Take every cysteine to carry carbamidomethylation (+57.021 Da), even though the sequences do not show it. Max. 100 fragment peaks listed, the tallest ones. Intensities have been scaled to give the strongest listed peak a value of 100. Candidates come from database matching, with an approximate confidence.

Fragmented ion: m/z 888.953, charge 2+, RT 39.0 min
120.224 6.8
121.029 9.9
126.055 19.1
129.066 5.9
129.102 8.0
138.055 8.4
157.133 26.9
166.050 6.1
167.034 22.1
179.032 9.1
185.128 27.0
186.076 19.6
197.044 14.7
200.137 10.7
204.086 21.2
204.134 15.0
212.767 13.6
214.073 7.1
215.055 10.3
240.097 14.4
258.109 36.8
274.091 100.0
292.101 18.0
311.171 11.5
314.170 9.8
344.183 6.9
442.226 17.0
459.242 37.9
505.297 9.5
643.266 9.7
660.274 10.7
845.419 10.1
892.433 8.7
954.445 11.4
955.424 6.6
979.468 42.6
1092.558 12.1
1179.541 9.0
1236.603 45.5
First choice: AIEQVGSISANSDTTVGK
Confidence: 99%
Runners-up: none
PTMs: none | Formula: C73H125N21O30 | Monoisotopic mass: 1775.8901 Da | Share of listed intensity explained: 32% | Order not shown by the fragments: A1-I2, G6-S7, A10-D13, T14-V16, G17-K18
Assignments:
129.102	y1-H2O
157.133	a2
185.128	b2
204.134	y2
314.170	b3
442.226	b4
505.297	y5
892.433	y9
979.468	y10
1092.558	y11
1236.603	y13

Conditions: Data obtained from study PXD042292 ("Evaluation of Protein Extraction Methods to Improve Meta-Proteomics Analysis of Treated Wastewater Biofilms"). The study compares protein extraction methods for metaproteomics of reclaimed water biofilms. Six methods (B-PER, RIPA, PreOmics, SDS, AllPrep, Urea) were tested on a mixed culture of four bacteria, and the best four were then applied to non-chlorinated and chlorinated treated wastewater effluent biofilms. Enzymatic digestion was performed using trypsin. Spectra were acquired on Q Exactive HF.